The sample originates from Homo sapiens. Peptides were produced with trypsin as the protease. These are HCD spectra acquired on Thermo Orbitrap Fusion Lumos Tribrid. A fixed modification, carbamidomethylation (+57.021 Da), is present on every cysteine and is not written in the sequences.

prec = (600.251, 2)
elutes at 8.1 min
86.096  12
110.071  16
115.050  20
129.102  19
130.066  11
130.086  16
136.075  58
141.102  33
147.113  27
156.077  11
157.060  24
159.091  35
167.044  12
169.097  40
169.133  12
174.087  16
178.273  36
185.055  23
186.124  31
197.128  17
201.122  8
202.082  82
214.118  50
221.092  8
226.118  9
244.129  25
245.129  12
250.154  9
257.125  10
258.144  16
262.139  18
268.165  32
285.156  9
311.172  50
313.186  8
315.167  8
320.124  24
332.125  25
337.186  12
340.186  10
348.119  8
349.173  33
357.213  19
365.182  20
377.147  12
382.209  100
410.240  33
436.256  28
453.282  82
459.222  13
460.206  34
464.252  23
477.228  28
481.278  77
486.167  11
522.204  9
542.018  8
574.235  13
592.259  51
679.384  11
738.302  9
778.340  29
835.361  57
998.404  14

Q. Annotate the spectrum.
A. 147.113 -> y1, 262.139 -> y2, 349.173 -> y3, 477.228 -> y4, 592.259 -> y5, 778.340 -> y6, 835.361 -> y7, 202.082 -> b2, 129.102 -> y1-H2O, 130.086 -> y1-NH3, 244.129 -> y2-H2O, 459.222 -> y4-H2O, 460.206 -> y4-NH3, 185.055 -> b2-NH3, 348.119 -> b3-NH3, 174.087 -> a2, 136.075 -> immonium Y, 159.091 -> immonium W

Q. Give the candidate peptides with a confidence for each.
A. SNYGWDQSDK (very high, 99%)